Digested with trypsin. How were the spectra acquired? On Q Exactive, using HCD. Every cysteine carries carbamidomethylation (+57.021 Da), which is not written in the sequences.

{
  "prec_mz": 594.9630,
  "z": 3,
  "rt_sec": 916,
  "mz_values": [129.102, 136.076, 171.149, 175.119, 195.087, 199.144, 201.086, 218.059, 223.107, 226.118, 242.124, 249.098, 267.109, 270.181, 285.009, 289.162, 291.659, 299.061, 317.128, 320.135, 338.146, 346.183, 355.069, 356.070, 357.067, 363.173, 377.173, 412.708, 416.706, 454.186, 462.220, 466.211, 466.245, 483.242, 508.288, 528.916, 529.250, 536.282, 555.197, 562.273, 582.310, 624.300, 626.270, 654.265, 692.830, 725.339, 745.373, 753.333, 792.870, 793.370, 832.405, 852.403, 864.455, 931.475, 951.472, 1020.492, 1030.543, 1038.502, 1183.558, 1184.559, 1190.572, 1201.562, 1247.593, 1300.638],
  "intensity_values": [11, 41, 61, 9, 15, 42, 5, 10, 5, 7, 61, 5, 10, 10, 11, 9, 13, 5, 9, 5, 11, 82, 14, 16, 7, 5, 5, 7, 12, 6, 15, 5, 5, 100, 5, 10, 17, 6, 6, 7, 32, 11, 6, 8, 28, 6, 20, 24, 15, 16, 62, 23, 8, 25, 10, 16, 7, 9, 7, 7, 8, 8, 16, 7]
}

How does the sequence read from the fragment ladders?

From precursor m/z 594.9630 and charge 3+, the neutral mass comes to 1781.867 Da.

Starting from water plus a proton (19.018), the y series reads from the C-terminus:
y1 175.119: +156.101 = R
y(n) 289.162: +114.043 = a gap consistent with N, or G + G
y(n) 346.183: +57.021 = G
y(n) 483.242: +137.059 = H
y(n) 582.310: +99.068 = V
y(n) 745.373: +163.063 = Y
y(n) 832.405: +87.032 = S
y(n) 931.475: +99.070 = V
y(n) 1030.543: +99.068 = V
y(n) 1190.572: +160.029 = C(+57.02)
y(n) 1247.593: +57.021 = G
From: last y ion; to: whole peptide (MH+); difference: 535.28 = a gap of unknown composition

b ladder from the N-terminus, baseline proton = 1.007:
b2 199.144: +198.137 = a gap consistent with V + V
b3 270.181: +71.037 = A
b5 536.282: +266.101 = a gap that could be E + H
b7 753.333: +217.051 = a gap that could be C(+57.02) + G
b8 852.403: +99.070 = V
b9 951.472: +99.069 = V
b10 1038.502: +87.030 = S
b11 1201.562: +163.060 = Y
b12 1300.638: +99.076 = V

So far the sequence reads <gap 198.137>A<gap 266.101>GCVVSYVHG<gap 114.043>R, with masses in place of the unread parts.

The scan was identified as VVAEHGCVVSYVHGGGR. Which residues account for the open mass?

198.137: VV, 198.137 by calculation
266.101: EH, 266.102 by calculation
114.043: GG, 114.043 by calculation
Peptide mass: 1781.863 Da (calculated).

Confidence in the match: firm, 99%
Ion assignments: immonium Y 136.076 | a(2) 171.149 | y(1) 175.119 | int(HG) 195.087 | b(2) 199.144 | int(AE) 201.086 | int(GC) 218.059 | y(5)++ 242.124 | int(EH-H2O) 249.098 | int(EH) 267.109 | b(3) 270.181 | y(3) 289.162 | y(6)++ 291.659 | int(GCV) 317.128 | int(AEH-H2O) 320.135 | int(AEH) 338.146 | y(4) 346.183 | b(7)++ 377.173 | y(8)++ 416.706 | int(HGCV) 454.186 | y(5)-NH3 466.211 | y(9)++ 466.245 | y(5) 483.242 | a(5) 508.288 | y(15)+++ 528.916 | y(15)+++ isotope 529.250 | b(5) 536.282 | y(6) 582.310 | y(12)++ 624.300 | y(13)++ 692.830 | a(7) 725.339 | y(7) 745.373 | b(7) 753.333 | y(15)++ 792.870 | y(15)++ isotope 793.370 | y(8) 832.405 | b(8) 852.403 | y(9) 931.475 | b(9) 951.472 | b(10)-H2O 1020.492 | y(10) 1030.543 | b(10) 1038.502 | b(11)-H2O 1183.558 | b(11)-H2O isotope 1184.559 | y(11) 1190.572 | b(11) 1201.562 | y(12) 1247.593 | b(12) 1300.638